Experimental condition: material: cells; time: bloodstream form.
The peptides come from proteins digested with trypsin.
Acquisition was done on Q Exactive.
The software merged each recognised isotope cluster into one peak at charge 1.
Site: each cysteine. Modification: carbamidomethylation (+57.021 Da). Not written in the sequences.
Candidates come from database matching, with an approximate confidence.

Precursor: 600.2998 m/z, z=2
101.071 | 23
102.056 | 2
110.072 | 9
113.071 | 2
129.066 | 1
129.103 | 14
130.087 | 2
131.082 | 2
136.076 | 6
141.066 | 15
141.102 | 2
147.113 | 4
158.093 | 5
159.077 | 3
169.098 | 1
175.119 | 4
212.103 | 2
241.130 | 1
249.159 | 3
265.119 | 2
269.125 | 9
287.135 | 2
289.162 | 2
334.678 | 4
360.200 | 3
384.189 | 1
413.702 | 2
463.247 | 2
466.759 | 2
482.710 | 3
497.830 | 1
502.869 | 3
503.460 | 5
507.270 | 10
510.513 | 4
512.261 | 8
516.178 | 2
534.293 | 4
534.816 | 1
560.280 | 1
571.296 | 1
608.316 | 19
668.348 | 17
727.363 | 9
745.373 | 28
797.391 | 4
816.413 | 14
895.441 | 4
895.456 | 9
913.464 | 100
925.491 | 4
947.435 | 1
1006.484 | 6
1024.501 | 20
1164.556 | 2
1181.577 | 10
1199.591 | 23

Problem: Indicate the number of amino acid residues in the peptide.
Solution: Residues: 12.

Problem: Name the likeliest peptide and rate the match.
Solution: GTQPAHTFAGGR (99%)

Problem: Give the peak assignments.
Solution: [(101.071, "imm Q"), (110.072, "imm H"), (129.066, "int. AG"), (131.082, "a2"), (141.066, "b2-H2O"), (141.102, "int. PA-CO"), (158.093, "y1-NH3"), (159.077, "b2"), (169.098, "int. PA"), (175.119, "y1"), (269.125, "b3-H2O"), (287.135, "b3"), (289.162, "y3"), (360.200, "y4"), (384.189, "b4"), (507.270, "y5"), (512.261, "y10-H2O++"), (608.316, "y6"), (727.363, "y7-H2O"), (745.373, "y7"), (816.413, "y8"), (895.456, "y9-H2O"), (913.464, "y9"), (1024.501, "y10-NH3"), (1199.591, "p")]

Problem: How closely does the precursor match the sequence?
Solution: The calculated value is m/z 600.2994, and the resulting error is +0.6 ppm.